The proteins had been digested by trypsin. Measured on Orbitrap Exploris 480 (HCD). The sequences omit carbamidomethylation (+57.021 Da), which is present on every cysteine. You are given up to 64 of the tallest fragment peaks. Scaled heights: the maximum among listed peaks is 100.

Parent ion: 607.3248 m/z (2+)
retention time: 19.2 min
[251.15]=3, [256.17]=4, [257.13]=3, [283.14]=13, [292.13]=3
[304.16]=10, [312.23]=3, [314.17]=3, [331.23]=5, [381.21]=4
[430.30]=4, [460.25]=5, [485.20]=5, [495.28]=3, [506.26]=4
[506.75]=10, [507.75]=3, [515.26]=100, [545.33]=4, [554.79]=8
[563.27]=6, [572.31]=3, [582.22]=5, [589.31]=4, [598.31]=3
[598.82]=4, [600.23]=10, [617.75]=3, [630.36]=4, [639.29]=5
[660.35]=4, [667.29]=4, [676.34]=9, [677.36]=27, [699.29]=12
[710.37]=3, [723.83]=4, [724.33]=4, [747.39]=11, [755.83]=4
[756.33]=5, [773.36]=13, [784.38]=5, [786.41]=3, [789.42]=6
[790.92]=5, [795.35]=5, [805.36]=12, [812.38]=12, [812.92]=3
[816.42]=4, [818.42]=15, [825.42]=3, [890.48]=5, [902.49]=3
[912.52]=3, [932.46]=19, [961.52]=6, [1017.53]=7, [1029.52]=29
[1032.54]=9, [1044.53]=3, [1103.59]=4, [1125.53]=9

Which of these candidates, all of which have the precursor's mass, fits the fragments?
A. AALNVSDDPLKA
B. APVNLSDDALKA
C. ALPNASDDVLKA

Answer: C, ALPNASDDVLKA.

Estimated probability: 99%
Peak identities: internal PNA 283.14; y3 331.23; y4 430.30; internal PNASD 485.20; y10-18(2+) 506.26; y10-17(2+) 506.75; y10(2+) 515.26; y5 545.33; internal PNASDD 600.23; y6 660.35; y7 747.39; y8 818.42; y9 932.46; y10 1029.52